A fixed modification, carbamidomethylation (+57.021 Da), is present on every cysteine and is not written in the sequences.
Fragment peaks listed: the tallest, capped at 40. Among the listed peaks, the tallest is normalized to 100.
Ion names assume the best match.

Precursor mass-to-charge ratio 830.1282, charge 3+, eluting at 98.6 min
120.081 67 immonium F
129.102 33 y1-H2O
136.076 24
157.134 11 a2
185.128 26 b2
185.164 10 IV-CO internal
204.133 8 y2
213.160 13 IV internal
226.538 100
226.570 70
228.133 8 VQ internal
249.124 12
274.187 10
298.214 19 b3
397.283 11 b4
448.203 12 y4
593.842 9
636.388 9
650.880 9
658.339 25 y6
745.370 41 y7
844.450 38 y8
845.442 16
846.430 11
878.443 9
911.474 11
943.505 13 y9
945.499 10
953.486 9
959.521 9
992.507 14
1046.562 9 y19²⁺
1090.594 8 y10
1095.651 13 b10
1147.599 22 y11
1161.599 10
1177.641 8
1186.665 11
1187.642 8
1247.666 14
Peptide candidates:
* LAIVLDDKVQFVGFVVSPIEDGK (prob. 99%)
Theoretical neutral mass: 2487.3625 Da | Mass error: +0.1 ppm | Backbone bonds with an ion: 12 of 22 | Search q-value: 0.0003 | Protein match: Protein translocase subunit SecD (secD, A0ABX5QSF9) | Order taken from the database: L1-A2, L5-Q10, F11-V12, P18-I19, E20-D21, G22-K23

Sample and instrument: The origin of the sample is Fervidobacterium changbaicum. Recorded for this sample: strain: CBS-1; genome: CP026721. The proteins had been digested by trypsin. Instrument | Orbitrap Exploris 480.